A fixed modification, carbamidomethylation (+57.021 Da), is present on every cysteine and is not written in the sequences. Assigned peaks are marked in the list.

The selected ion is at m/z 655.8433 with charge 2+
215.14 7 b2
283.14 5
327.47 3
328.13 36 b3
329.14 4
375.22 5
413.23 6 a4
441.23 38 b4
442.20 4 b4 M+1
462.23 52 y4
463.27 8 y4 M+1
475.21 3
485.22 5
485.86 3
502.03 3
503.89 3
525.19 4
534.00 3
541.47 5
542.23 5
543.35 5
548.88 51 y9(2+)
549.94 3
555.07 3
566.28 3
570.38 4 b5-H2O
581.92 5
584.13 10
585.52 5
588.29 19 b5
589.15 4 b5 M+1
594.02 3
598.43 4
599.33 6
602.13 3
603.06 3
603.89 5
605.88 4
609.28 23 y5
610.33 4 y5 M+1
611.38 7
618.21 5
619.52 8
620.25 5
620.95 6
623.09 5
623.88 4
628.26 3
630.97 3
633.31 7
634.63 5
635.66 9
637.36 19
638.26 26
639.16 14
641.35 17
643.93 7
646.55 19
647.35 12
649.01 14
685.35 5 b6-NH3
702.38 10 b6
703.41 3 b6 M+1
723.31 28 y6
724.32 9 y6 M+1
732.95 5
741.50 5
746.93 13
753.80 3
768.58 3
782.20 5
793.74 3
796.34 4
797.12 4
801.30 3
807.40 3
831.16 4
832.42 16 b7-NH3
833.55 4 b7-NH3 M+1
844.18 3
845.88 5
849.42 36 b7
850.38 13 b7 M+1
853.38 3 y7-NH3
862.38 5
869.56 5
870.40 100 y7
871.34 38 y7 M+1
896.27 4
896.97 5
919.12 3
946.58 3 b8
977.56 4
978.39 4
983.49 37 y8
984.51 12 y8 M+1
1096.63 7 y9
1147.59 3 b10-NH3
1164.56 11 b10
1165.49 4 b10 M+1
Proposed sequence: DVLIFNFPM[Oxidation]AK
P(correct): 0.99
Alternative assignments: n/a
PTMs: oxidation on M9
Precursor error: -1.5 ppm
Share of listed intensity explained: 60%
Bonds covered: 8 of 10
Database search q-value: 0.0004
Protein match: Beta-1,6-galactofuranosyltransferase WbbI (wbbI, P37749)
Location: 64-74
Organism: Escherichia coli
Neutral mass: 1309.672 Da
Order taken from the database: D1-V2, M9-A10

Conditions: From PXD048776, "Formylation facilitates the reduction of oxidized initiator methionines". Sample species: Escherichia coli. Sample details: method: C18 nanoLC, Orbitrap Fusion Lumos, positive mode, DDA CID. Proteolysis was carried out with trypsin. Ion dissociation was performed by CID. Expect fragment mass errors of up to 0.5 m/z.